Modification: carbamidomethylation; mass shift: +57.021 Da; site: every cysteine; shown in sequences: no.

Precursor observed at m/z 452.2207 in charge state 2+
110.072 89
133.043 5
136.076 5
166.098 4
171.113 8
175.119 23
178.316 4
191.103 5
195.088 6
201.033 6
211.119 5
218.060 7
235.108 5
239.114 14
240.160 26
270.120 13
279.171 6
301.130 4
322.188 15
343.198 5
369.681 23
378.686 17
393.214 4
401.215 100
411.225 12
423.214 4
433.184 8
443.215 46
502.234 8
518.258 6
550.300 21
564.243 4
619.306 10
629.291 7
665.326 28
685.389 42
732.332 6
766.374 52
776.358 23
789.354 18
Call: HTDLDRF - very strong
Mods: none
Theoretical neutral mass: 902.4246 Da
Mass error: +2.5 ppm
Explained intensity: 43%
Bonds covered: 5 of 6
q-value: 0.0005
Protein: Cadherin-11 (CDH11, P55287)
Species: Homo sapiens
Neutral mass: 902.427 Da
What each peak is: 322.188 is y2; 550.300 is y4; 665.326 is y5; 766.374 is y6; 239.114 is b2; 369.681 is b6 2+; 564.243 is b5-H2O; 211.119 is a2; 443.215 is parent-H2O 2+; 110.072 is imm H

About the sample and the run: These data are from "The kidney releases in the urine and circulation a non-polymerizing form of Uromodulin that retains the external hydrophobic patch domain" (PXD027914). The biological material was derived from Homo sapiens. Experimental condition: method: Orbitrap Fusion Lumos, trypsin digest, EThcD. Digestion protease: trypsin. Fragmentation was carried out by HCD.